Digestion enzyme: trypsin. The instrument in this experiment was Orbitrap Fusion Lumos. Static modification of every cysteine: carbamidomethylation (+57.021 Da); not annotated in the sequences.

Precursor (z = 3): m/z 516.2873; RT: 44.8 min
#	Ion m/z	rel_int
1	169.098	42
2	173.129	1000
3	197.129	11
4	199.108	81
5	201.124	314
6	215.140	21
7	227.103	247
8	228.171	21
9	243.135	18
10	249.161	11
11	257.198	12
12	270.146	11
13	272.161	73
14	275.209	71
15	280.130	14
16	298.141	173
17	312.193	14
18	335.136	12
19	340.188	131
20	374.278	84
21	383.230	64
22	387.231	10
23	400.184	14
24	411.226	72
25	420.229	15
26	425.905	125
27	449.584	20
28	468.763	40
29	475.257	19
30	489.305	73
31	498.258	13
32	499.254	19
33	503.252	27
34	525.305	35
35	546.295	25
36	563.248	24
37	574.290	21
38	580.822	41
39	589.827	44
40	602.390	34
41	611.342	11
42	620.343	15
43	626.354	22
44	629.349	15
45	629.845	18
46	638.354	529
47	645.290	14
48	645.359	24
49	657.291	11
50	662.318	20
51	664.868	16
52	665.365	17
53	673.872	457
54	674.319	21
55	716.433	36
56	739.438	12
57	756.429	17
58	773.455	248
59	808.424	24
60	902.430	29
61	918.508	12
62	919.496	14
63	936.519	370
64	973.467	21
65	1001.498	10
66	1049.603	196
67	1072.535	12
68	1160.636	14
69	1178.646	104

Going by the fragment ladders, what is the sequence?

With m/z 516.2873 and charge 3+, the precursor has a neutral mass of 1545.840 Da.

The y ions, taken from the C-terminus, build up from water plus a proton (19.018):
y2 275.209: +256.191 = possibly K + K
y3 374.278: +99.069 = V
y4 489.305: +115.027 = D
y5 602.390: +113.085 = L/I
y6 716.433: +114.043 = N
y7 773.455: +57.022 = G
y8 936.519: +163.064 = Y
y9 1049.603: +113.084 = L/I
y10 1178.646: +129.043 = E
MH+ - last y ion: 368.20 = an open gap

From the N-terminus, the b series, with one proton (1.007) as its origin:
b2 201.124: +200.117 = a gap (could be L/I + S, or T + V, in either order)
b3 272.161: +71.037 = A
b5 498.258: +226.097 = a gap (could be E + P, in either order)
b6 611.342: +113.084 = L/I

The complement of y 1178.646 lies 97.05 from b 272.161: P

These steps get as far as (200.117 Da)APELYGNLDV(256.191 Da), leaving the gaps open. L is written for L/I.

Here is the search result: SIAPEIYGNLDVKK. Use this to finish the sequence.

- SI: calculated 200.116, observed 200.117
- KK: calculated 256.190, observed 256.191
Peptide mass: 1545.840 Da (calculated).

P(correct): 0.99
Identified fragments: 275.209 = y2, 374.278 = y3, 489.305 = y4, 602.390 = y5, 716.433 = y6, 773.455 = y7, 387.231 = y7^2, 936.519 = y8, 468.763 = y8^2, 1049.603 = y9, 525.305 = y9^2, 1178.646 = y10, 589.827 = y10^2, 638.354 = y11^2, 425.905 = y11^3, 673.872 = y12^2, 449.584 = y12^3, 201.124 = b2, 272.161 = b3, 498.258 = b5, 611.342 = b6, 257.198 = y2-18, 756.429 = y7-17, 918.508 = y8-18, 919.496 = y8-17, 1160.636 = y10-18, 580.822 = y10-18^2, 629.349 = y11-18^2, 629.845 = y11-17^2, 664.868 = y12-18^2, 665.365 = y12-17^2, 173.129 = a2, 169.098 = internal AP, 199.108 = internal PE-28, 215.140 = internal EI-28, 227.103 = internal PE, 228.171 = internal VK, 243.135 = internal EI, 280.130 = internal APE-18, 298.141 = internal APE, 335.136 = internal YGN, 340.188 = internal PEI, 400.184 = internal GNLD, 411.226 = internal IAPE, 503.252 = internal PEIY, 674.319 = internal PEIYGN